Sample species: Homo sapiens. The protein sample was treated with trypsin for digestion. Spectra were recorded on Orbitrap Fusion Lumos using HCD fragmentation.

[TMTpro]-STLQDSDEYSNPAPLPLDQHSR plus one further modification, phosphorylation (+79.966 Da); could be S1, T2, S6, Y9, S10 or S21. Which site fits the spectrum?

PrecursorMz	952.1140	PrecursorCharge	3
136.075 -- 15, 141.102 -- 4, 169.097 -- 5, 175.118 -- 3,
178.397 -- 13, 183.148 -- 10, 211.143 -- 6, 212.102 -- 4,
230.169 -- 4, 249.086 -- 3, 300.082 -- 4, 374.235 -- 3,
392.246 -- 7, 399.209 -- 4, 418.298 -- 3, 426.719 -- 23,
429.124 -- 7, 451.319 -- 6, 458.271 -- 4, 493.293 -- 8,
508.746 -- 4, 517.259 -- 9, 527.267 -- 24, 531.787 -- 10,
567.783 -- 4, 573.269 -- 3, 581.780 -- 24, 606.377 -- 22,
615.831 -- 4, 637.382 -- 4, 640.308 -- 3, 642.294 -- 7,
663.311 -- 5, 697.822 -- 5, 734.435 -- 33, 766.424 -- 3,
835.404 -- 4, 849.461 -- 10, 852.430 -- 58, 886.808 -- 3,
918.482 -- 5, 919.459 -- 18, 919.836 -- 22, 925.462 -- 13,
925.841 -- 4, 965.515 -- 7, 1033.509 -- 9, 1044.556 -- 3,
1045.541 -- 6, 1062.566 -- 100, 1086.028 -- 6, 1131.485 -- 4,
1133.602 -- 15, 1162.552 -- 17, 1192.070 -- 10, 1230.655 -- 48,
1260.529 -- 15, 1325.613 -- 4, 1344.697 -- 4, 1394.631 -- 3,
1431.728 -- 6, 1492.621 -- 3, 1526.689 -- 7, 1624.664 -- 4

[TMTpro]-STLQDS[Phospho]DEYSNPAPLPLDQHSR, modified at S6. b7 at 1131.485 and b8 at 1260.529: consistent with S6, not with Y9. Putting the modification on S6 matches b3 at 606.377, b4 at 734.435 and b5 at 849.461; putting it on T2 does not. Modification at S6 explains b7 at 1131.485, b8 at 1260.529 and y13 at 1431.728; modification at S10 does not.

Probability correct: 99%
Fragment ions: 175.118 y1, 399.209 y3, 527.267 y4, 642.294 y5, 852.430 y7, 426.719 y7^2, 965.515 y8, 1062.566 y9, 531.787 y9^2, 1133.602 y10, 1230.655 y11, 615.831 y11^2, 1344.697 y12, 1431.728 y13, 392.246 b1, 493.293 b2, 606.377 b3, 734.435 b4, 849.461 b5, 1131.485 b7, 1260.529 b8, 1624.664 b11, 835.404 y7-NH3, 1044.556 y9-H2O, 1045.541 y9-NH3, 918.482 b6-H3PO4, 1033.509 b7-H3PO4, 1162.552 b8-H3PO4, 1325.613 b9-H3PO4, 1492.621 b10-H2O, 1526.689 b11-H3PO4, 919.459 prec-H3PO4^3, 141.102 internal-PA-CO, 169.097 internal-PA, 183.148 internal-PL-CO, 211.143 internal-PL, 212.102 internal-NP, 136.075 Imm-Y